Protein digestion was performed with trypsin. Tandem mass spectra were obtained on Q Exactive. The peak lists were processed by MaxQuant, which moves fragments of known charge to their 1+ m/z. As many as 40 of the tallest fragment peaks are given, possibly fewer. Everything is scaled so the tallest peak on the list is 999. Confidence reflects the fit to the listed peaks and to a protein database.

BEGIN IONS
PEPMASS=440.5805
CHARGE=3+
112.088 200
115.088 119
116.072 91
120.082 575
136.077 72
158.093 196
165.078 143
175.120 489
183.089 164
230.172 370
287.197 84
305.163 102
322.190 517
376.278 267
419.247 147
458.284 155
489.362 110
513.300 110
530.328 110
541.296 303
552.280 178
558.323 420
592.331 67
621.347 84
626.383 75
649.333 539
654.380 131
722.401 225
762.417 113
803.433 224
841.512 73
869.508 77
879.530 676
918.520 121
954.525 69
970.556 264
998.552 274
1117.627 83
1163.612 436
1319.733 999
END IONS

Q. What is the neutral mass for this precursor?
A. Take the m/z, subtract 1.00728, multiply what remains by 3, and you get 1318.720 Da.

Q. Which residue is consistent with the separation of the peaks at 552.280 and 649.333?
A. The difference is 97.053, which corresponds to proline (P), residue mass 97.053.

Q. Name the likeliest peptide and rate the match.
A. [TMT6plex]-GDRLPTEFR
Est. probability: 0.99
Not ruled out: none

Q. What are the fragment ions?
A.
112.088	immonium R-NH3
120.082	immonium F
158.093	y1-NH3
175.120	y1
230.172	tag ion
287.197	b1
305.163	y2-NH3
322.190	y2
530.328	a3
541.296	b3-NH3
552.280	y4
558.323	b3
649.333	y5
654.380	b4-NH3
762.417	y6
841.512	a6
869.508	b6
918.520	y7
970.556	a7
998.552	b7
1319.733	precursor